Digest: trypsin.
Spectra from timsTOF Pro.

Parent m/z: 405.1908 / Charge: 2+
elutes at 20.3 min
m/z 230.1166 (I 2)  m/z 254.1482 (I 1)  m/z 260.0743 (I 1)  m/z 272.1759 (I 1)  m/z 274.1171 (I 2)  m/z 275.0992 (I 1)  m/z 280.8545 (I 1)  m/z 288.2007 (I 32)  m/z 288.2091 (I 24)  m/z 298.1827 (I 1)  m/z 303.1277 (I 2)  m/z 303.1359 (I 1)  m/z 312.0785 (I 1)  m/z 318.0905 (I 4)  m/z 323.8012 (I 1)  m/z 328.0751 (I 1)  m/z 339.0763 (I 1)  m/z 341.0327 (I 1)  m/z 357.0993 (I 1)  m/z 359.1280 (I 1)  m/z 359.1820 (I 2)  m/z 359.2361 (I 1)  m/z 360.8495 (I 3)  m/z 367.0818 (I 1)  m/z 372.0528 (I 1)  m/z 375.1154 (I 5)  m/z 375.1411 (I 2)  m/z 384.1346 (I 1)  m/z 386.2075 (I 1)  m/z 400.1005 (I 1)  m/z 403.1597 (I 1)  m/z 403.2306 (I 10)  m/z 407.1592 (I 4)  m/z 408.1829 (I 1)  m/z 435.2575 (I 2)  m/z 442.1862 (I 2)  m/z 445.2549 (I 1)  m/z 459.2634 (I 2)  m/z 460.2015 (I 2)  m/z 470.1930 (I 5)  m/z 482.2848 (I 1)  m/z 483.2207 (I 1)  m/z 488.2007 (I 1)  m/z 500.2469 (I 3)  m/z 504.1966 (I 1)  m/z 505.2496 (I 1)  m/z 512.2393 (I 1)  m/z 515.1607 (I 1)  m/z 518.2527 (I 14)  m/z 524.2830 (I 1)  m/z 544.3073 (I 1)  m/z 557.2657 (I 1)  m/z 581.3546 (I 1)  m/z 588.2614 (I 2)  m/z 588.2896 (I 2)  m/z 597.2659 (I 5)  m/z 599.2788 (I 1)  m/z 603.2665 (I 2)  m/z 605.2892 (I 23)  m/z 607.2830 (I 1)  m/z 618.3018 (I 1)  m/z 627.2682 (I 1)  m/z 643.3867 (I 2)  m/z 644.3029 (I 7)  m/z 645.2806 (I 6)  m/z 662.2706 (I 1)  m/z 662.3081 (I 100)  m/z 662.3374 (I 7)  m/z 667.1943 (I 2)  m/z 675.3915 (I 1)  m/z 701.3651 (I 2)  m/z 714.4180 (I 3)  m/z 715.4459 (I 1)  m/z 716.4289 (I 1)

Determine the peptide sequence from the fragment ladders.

The neutral mass of the precursor (m/z 405.1908, 2+) is 808.367 Da.

y ions, from the C-terminus, starting at water plus a proton (19.018):
y2 288.2007: +269.1829 = possibly L/I + R (order not shown)
y3 403.2306: +115.0299 = D
y4 518.2527: +115.0221 = D
y5 605.2892: +87.0365 = S
y6 662.3081: +57.0189 = G
Last y ion to MH+: 147.07 = F

From these steps alone: FGSDD{269.1829}.

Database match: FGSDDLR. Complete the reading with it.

Gap 269.1829 -> LR (269.185)
Calculated mass 808.372 Da; observed 808.367 Da.

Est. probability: 99%
Ion assignments:
662.3081: y6
288.2007: y2
605.2892: y5
518.2527: y4
403.2306: y3
644.3029: y6-H2O
645.2806: y6-NH3
375.1154: GSDD internal
407.1592: b4
318.0905: SDD internal
500.2469: y4-H2O
588.2614: y5-NH3
274.1171: b3-H2O
386.2075: y3-NH3